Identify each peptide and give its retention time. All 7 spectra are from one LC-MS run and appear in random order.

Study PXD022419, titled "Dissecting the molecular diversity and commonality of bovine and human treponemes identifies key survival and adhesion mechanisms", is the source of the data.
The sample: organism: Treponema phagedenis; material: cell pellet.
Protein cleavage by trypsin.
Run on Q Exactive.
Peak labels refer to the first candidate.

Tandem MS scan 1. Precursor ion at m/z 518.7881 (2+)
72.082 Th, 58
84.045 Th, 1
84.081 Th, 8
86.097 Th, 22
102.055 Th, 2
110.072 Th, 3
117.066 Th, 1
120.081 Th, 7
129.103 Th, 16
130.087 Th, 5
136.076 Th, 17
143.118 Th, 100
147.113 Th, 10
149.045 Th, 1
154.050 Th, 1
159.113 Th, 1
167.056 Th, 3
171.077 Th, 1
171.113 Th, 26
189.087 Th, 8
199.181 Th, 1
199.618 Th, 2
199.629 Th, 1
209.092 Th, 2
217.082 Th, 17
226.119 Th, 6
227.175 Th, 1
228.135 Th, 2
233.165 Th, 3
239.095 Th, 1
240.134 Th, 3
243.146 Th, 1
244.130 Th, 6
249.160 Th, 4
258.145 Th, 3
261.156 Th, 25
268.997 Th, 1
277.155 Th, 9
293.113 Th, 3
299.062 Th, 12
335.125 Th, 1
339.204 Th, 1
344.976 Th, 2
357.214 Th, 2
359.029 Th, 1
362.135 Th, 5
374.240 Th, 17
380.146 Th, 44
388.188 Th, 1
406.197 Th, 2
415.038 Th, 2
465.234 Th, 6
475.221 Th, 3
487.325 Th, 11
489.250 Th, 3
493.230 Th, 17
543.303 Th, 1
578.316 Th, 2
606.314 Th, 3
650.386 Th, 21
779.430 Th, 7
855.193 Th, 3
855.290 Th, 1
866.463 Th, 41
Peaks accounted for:
ion	m/z
immonium V	72.082
immonium E-H2O	84.045
immonium K-NH3	84.081
immonium L/I	86.097
immonium E	102.055
y(1)-H2O	129.103
y(1)-NH3	130.087
immonium Y	136.076
a(2)	143.118
y(1)	147.113
b(2)	171.113
int SE-CO	189.087
int LL-CO	199.181
int SE	217.082
int LL	227.175
int LN	228.135
b(3)-H2O	240.134
y(2)-H2O	243.146
y(2)-NH3	244.130
int YL-CO	249.160
b(3)	258.145
y(2)	261.156
int YL	277.155
int EY	293.113
y(3)-NH3	357.214
int SEY-H2O	362.135
y(3)	374.240
int SEY	380.146
int EYL-H2O	388.188
int EYL	406.197
y(4)	487.325
int SEYL	493.230
y(5)	650.386
y(6)	779.430
y(7)	866.463
Likeliest peptide: AVSEYLLNK
How sure: almost certain, 99%
Retention time: 40.1 min

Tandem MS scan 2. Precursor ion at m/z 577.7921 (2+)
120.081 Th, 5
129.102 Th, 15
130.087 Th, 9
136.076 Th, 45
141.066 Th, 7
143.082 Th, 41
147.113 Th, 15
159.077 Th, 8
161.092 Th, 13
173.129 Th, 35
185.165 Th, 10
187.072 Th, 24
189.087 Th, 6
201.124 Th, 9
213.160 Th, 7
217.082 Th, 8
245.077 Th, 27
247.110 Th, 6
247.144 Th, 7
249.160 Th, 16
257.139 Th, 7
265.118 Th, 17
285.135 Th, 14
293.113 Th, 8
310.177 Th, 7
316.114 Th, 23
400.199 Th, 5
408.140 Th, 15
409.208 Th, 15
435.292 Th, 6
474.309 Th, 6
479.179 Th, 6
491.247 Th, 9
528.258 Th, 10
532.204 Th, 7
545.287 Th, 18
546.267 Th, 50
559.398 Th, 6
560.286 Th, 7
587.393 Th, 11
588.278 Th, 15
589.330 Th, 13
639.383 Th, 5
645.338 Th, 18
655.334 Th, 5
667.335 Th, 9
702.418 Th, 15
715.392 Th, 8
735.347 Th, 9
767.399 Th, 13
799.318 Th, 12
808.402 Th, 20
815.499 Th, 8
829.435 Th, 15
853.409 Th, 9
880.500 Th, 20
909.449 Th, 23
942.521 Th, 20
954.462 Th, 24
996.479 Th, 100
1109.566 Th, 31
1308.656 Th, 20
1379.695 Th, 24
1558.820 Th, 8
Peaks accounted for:
ion	m/z
y(1)-H2O	129.102
y(1)-NH3	130.087
immonium Y	136.076
y(1)	147.113
a(2)	173.129
b(2)	201.124
y(2)	310.177
y(5)	667.335
y(6)	853.409
y(7)	954.462
Likeliest peptide: SITWDEIYK
How sure: almost certain, 99%
Probably co-isolated: AAADEYISTYVHFDK/3 at m/z 577.27, with b(2) 143.082, y(3) 409.208, y(4) 546.267, y(5) 645.338, y(6) 808.402, y(7) 909.449, y(8) 996.479, y(9) 1109.566
Retention time: 54.8 min

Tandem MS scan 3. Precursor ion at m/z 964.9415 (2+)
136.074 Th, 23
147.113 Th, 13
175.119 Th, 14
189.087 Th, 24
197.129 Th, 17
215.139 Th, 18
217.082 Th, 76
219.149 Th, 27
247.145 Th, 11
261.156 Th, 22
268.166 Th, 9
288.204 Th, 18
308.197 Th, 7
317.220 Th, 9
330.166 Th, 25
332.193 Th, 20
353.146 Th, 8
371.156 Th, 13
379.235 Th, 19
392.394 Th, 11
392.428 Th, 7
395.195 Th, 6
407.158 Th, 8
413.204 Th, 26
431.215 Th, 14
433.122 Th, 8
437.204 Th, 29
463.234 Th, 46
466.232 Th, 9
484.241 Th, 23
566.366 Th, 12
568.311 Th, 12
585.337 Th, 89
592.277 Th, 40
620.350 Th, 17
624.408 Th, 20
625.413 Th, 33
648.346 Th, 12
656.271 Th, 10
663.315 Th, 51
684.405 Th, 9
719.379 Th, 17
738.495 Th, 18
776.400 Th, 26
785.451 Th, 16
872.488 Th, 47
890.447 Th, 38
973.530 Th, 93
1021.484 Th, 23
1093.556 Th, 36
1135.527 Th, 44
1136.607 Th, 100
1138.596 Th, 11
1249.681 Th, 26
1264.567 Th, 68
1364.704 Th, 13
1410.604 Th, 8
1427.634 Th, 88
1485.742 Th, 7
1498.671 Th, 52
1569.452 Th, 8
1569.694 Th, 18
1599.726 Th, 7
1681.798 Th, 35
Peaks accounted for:
ion	m/z
immonium Y	136.074
y(1)	147.113
a(2)	189.087
int LT-H2O	197.129
int LT	215.139
b(2)	217.082
y(2)	261.156
b(3)	330.166
y(3)	332.193
int YEN	407.158
b(4)-H2O	413.204
b(4)	431.215
y(4)	463.234
b(5)-H2O	484.241
y(5)	592.277
y(6)	663.315
y(7)	776.400
y(8)	890.447
y(9)	1021.484
y(10)	1135.527
y(11)	1264.567
y(12)-NH3	1410.604
y(12)	1427.634
y(13)	1498.671
y(14)	1599.726
Likeliest peptide: SELTAYENMNLAEMANK
How sure: almost certain, 99%
Retention time: 58.2 min

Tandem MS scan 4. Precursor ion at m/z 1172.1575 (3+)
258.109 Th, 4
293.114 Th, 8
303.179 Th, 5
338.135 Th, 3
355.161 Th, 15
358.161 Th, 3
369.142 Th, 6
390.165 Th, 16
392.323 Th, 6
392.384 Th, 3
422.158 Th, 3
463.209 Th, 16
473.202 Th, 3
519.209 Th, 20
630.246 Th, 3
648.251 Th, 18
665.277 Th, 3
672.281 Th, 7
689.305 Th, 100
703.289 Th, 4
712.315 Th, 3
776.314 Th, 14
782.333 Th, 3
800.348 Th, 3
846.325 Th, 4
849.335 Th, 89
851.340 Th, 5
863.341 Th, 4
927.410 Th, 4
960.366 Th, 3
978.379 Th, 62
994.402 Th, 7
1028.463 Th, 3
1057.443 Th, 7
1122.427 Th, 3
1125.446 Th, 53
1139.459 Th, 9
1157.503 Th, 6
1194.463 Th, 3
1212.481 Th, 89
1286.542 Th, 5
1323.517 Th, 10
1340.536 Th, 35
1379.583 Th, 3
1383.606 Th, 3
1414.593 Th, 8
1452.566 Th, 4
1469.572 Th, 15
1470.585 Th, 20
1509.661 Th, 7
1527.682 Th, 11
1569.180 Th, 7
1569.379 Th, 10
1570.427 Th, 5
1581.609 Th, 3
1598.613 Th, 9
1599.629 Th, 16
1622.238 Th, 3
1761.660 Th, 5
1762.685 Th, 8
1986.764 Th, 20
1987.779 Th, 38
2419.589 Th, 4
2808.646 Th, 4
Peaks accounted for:
ion	m/z
int EQ	258.109
int EY	293.114
y(3)	303.179
int PEQ	355.161
b(3)	358.161
int PEY	390.165
int EYE	422.158
y(4)	463.209
int EQTN	473.202
int PEYE	519.209
int PEYEE	648.251
y(6)-NH3	672.281
y(6)	689.305
b(6)	712.315
int PEYEEQ	776.314
y(7)	849.335
b(8)	927.410
y(8)-H2O	960.366
y(8)	978.379
y(16)²⁺	994.402
b(9)	1028.463
y(9)	1125.446
b(10)	1157.503
y(10)-H2O	1194.463
y(10)	1212.481
b(11)	1286.542
y(11)-NH3	1323.517
y(11)	1340.536
b(12)	1414.593
y(12)-NH3	1452.566
y(12)	1469.572
y(12) M+1	1470.585
b(13)-H2O	1509.661
b(13)	1527.682
y(13)-NH3	1581.609
y(13)	1598.613
y(13) M+1	1599.629
y(16)	1987.779
Likeliest peptide: IDEPEQTNTEEQLPEYEEQSFEC[+57.0215]PEC[+57.0215]GAR
How sure: almost certain, 99%
Retention time: 55.0 min

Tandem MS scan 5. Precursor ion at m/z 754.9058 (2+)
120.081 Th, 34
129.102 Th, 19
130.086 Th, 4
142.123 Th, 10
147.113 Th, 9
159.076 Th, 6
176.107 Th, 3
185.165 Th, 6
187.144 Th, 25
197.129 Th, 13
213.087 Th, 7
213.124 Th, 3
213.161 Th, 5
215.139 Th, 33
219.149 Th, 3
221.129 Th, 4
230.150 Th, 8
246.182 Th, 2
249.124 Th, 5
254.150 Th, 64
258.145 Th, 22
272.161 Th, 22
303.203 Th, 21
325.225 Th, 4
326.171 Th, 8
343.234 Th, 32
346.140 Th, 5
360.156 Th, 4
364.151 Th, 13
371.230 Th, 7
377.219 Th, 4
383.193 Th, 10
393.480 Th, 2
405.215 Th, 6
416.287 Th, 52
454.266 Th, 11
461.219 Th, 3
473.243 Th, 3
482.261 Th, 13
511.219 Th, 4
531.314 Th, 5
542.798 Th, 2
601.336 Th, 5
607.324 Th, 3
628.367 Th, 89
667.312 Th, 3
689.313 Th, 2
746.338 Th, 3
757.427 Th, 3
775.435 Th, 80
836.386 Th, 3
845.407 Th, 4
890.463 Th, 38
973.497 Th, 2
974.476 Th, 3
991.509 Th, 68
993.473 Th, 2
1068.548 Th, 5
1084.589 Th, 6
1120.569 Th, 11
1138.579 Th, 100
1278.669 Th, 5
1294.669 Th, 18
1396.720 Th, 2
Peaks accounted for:
ion	m/z
immonium F	120.081
y(1)-H2O	129.102
y(1)-NH3	130.086
y(1)	147.113
int TG	159.076
a(2)	187.144
b(2)-H2O	197.129
int PD	213.087
b(2)	215.139
int FT-CO	221.129
y(2)	246.182
int FT	249.124
b(3)-H2O	254.150
int TGV	258.145
b(3)	272.161
y(3)	303.203
int PDI	326.171
a(4)	343.234
int FTD-H2O	346.140
int DFP	360.156
int FTD	364.151
b(4)	371.230
int PDIG	383.193
int TGVF	405.215
y(4)	416.287
int FPDI	473.243
int PDIGV	482.261
int FTDF	511.219
y(5)	531.314
b(6)-H2O	601.336
y(6)	628.367
y(7)-H2O	757.427
y(7)	775.435
y(8)	890.463
y(9)-H2O	973.497
y(9)-NH3	974.476
y(9)	991.509
y(10)-H2O	1120.569
y(10)	1138.579
y(12)	1294.669
Likeliest peptide: ITGVFTDFPDIGVK
How sure: almost certain, 99%
Retention time: 67.6 min

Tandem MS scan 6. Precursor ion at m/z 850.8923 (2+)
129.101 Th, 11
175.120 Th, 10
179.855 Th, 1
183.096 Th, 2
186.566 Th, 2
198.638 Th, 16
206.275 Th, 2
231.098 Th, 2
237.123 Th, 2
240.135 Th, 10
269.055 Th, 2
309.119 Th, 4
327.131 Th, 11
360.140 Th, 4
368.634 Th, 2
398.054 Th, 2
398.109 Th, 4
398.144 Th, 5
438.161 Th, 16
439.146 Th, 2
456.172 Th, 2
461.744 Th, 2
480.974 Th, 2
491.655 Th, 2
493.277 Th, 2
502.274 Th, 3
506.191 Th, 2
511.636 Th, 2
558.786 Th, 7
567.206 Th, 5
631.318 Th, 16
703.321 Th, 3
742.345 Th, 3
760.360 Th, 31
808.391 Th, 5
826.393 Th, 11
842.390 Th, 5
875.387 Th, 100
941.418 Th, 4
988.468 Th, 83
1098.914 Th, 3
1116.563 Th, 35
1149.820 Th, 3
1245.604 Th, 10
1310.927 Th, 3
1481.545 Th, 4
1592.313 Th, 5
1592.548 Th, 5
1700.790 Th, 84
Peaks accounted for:
ion	m/z
y(1)	175.120
int TE	231.098
b(3)-H2O	309.119
b(3)	327.131
int TEE	360.140
b(4)-H2O	438.161
b(4)-NH3	439.146
b(4)	456.172
y(4)	502.274
y(9)²⁺	558.786
b(5)-H2O	567.206
y(5)	631.318
y(6)-H2O	742.345
y(6)	760.360
b(7)-H2O	808.391
b(7)	826.393
y(7)	875.387
b(8)	941.418
y(8)	988.468
y(9)	1116.563
y(10)	1245.604
Likeliest peptide: [-17.0265]-QNTEEKIDEENNVR
How sure: almost certain, 99%
Retention time: 29.8 min

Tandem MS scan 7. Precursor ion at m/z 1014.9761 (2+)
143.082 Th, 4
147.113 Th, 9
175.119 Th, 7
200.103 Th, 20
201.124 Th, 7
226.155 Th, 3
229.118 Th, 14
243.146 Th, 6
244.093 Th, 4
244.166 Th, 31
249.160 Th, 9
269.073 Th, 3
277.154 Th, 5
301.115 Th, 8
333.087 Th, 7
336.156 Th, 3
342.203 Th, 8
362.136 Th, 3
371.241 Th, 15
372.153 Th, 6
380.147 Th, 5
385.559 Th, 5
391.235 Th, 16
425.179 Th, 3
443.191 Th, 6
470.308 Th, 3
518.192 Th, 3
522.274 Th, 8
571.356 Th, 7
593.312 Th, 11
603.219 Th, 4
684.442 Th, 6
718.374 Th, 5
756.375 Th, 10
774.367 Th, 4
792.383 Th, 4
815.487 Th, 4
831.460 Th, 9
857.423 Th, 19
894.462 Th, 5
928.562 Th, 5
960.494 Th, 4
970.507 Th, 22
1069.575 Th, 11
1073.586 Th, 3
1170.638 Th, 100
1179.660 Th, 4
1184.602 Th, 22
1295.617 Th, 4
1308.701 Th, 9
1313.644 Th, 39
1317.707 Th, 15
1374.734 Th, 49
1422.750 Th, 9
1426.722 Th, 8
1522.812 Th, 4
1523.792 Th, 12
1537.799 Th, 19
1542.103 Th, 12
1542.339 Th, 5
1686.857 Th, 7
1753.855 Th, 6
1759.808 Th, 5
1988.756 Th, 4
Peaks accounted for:
ion	m/z
b(2)	143.082
y(1)	147.113
b(3)	200.103
y(2)-H2O	226.155
int AGD	244.093
y(2)	244.166
int GAGD	301.115
int GDC[+57.0215]	333.087
int TYA	336.156
y(3)	391.235
b(6)-H2O	425.179
b(6)	443.191
int DC[+57.0215]IE	518.192
y(4)	522.274
y(5)	593.312
b(7)	603.219
y(6)	756.375
y(7)	857.423
y(8)	970.507
y(9)	1069.575
y(10)	1184.602
y(11)	1313.644
y(12)	1426.722
Likeliest peptide: AAGAGDC[+57.0215]IEDVLTYAMFPK
How sure: almost certain, 99%
Retention time: 79.4 min